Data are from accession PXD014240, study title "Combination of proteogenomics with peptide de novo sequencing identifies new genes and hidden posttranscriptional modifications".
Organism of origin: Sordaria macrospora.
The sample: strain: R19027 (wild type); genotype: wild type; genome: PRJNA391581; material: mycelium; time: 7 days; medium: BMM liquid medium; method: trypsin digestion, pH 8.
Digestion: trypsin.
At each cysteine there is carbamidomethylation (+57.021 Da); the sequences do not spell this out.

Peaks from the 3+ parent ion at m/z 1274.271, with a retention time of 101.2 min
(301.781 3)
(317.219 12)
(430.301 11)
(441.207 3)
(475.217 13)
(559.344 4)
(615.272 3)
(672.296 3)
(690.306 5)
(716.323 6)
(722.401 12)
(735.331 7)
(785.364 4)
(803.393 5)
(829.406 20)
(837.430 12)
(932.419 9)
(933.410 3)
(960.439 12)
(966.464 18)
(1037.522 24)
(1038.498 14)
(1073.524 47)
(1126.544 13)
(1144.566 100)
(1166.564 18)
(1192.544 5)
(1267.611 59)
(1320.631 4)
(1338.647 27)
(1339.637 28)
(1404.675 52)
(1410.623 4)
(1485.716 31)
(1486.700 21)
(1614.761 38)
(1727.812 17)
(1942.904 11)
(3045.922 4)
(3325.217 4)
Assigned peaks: y3 +GLK = 317.22, y4 +L = 430.30, y5 +E = 559.34, y6 +Y = 722.40, y7 +D = 837.43, y8 +E = 966.46, y9 +A = 1037.52, y10 +E = 1166.56, y11 +T = 1267.61, y12 +A = 1338.65, y13 +F = 1485.72, y14 +E = 1614.76, y15 +L = 1727.81, y17 +SQ = 1942.90, b6 = 615.27, b7 +T = 716.32, b8 +I = 829.41, b9 +M = 960.44, b10 +L = 1073.52, b11 +A = 1144.57, b13 +PY = 1404.68, y12-H2O = 1320.63, b11-H2O = 1126.54, b19-H2O^2 = 1038.50, PTFE internal = 475.22, PTFESQ internal = 690.31, PYPTFE internal = 735.33
Rank 1: KQGDGETIMLAPYPTFESQLEFATEAEDYELGLK [fairly confident]
Calculated mass: 3819.8077 Da
From protein: Valine--tRNA ligase, mitochondrial (SMACR_05409, A0A8S8ZMW2)
Location: 900-933
Organism: Sordaria macrospora
Stretches of unproven order: K1-E6, P12-Y13, P14-E17, S18-Q19, G32-K34